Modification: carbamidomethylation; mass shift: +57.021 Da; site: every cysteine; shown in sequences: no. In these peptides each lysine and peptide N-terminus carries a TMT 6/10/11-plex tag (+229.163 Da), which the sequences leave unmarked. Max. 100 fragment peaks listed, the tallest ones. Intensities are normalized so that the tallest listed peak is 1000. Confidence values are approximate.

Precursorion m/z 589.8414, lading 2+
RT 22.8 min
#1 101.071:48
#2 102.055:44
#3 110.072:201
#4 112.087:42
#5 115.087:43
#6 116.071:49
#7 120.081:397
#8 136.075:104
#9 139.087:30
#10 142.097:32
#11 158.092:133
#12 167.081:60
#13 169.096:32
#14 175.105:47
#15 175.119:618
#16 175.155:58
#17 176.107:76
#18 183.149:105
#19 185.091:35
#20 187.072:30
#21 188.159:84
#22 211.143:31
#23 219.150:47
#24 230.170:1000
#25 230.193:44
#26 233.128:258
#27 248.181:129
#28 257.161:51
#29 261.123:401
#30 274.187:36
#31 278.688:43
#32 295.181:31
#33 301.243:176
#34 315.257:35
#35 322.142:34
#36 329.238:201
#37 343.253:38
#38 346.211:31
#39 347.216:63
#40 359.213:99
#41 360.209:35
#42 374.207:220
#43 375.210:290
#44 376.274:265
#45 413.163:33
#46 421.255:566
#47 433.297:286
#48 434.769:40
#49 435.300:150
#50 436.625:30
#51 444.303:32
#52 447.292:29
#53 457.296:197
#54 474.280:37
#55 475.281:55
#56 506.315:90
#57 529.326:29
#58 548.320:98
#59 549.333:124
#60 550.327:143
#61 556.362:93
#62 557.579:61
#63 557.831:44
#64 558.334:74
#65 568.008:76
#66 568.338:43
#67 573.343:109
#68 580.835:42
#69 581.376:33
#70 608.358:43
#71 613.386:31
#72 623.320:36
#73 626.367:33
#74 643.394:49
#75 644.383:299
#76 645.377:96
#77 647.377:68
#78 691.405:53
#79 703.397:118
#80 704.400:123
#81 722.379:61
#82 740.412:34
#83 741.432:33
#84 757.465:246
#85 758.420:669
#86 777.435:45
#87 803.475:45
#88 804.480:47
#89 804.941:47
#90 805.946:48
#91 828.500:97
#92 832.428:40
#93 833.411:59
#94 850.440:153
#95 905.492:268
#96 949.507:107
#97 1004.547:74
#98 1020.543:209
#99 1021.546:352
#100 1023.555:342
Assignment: VQVSDFVR
Certainty: 0.99
Runners-up: none close
Intensity explained: 41%
Backbone bonds with an ion: 7 of 7
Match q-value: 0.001
Fragment matches: 175.12: y(1), 274.19: y(2), 421.26: y(3), 623.32: y(5), 722.38: y(6), 850.44: y(7), 329.24: b(1), 457.30: b(2), 556.36: b(3), 643.39: b(4), 758.42: b(5), 905.49: b(6), 158.09: y(1)-NH3, 257.16: y(2)-NH3, 832.43: y(7)-H2O, 833.41: y(7)-NH3, 626.37: b(4)-NH3, 740.41: b(5)-H2O, 301.24: a(1), 580.84: p-H2O 2+, 101.07: imm(Q), 112.09: imm(R-NH3), 120.08: imm(F), 230.17: intact tag

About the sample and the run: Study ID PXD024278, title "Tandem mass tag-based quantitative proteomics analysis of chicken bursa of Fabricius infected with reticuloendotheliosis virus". Origin (species): Gallus gallus. The sample: strain: specific-pathogen-free chicken; material: bursa of Fabricius; fraction: 8. Cleavage enzyme: trypsin. Fragmentation was carried out by HCD, with Q Exactive Plus as the instrument.